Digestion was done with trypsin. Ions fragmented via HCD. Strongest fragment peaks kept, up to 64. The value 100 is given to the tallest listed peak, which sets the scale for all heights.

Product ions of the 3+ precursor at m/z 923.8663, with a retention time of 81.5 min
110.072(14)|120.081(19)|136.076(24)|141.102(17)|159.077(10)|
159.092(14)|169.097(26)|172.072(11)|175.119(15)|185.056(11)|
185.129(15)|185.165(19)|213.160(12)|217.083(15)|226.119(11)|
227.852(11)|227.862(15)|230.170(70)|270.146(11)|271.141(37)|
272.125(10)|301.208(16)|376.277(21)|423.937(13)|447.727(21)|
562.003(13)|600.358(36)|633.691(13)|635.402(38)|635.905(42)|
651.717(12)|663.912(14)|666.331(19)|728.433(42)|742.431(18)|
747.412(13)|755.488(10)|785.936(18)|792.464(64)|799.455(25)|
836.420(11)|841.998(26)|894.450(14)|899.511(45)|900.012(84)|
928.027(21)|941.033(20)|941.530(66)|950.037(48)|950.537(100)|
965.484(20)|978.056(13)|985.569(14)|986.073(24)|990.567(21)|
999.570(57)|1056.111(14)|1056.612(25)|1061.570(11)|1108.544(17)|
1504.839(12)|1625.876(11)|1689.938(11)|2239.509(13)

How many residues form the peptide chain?
The peptide is 24 residues long.

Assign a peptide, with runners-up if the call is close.
(tmt)-AALDAAGLK(tmt)GEQVDTVIVGNVIAS
Probability: 99%

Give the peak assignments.
159.077 = y2-18 | 230.170 = tag ion | 271.141 = internal VGN | 301.208 = b1 | 600.358 = b4 | 635.402 = b9(2+) | 635.905 = b9(2+) 13C | 663.912 = b10(2+) | 728.433 = b11(2+) | 742.431 = b6 | 792.464 = b12(2+) | 799.455 = b7 | 841.998 = b13(2+) | 899.511 = b14(2+) | 900.012 = b14(2+) 13C | 941.033 = b15-18(2+) | 941.530 = b15-17(2+) | 950.037 = b15(2+) | 950.537 = b15(2+) 13C | 986.073 = y17(2+) | 990.567 = b16-18(2+) | 999.570 = b16(2+) | 1056.111 = b17(2+) | 1056.612 = b17(2+) 13C